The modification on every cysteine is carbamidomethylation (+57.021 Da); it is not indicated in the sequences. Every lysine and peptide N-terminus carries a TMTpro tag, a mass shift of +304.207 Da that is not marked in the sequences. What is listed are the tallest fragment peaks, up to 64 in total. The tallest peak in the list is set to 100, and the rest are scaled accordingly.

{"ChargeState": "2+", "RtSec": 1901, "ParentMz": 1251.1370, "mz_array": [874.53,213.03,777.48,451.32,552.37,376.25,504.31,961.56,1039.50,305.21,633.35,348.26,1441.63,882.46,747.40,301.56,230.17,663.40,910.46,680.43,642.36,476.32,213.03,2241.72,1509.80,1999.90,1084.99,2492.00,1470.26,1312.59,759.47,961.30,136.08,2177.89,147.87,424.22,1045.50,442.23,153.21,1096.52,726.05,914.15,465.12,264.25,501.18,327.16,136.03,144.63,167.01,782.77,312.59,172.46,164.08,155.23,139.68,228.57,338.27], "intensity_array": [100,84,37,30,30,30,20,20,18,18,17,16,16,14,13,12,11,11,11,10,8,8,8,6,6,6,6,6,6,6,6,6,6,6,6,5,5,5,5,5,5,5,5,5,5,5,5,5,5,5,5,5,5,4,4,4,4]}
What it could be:
1. AQENYEGSEEVSPPQTK [near certain, 99%]
Modifications: only the fixed ones
Formula: C95[13C]14H171N23[15N]4O39
Calculated mass: 2500.2579 Da
Precursor error: +0.6 ppm
Backbone bonds with an ion: 15 of 16
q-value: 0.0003
Species: Rattus norvegicus
Residues the ladder does not order: S8-E9
Interpreted peaks: 136.08: imm. Y, 305.21: tag ion, 327.16: int. PQT, 348.26: a1, 376.25: b1, 424.22: int. PPQT, 451.32: y1, 476.32: a2, 504.31: b2, 552.37: y2, 633.35: b3, 663.40: y3-NH3, 680.43: y3, 747.40: b4, 759.47: y4-H2O, 777.48: y4, 874.53: y5, 882.46: a5, 910.46: b5, 961.56: y6, 1039.50: b6, 1096.52: b7, 1312.59: b9, 1441.63: b10

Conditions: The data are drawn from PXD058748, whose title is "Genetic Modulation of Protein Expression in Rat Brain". Sample species: Rattus norvegicus. Conditions of this sample: material: whole brain. The digesting enzyme was trypsin. MS/MS on Orbitrap Fusion, fragmentation by HCD.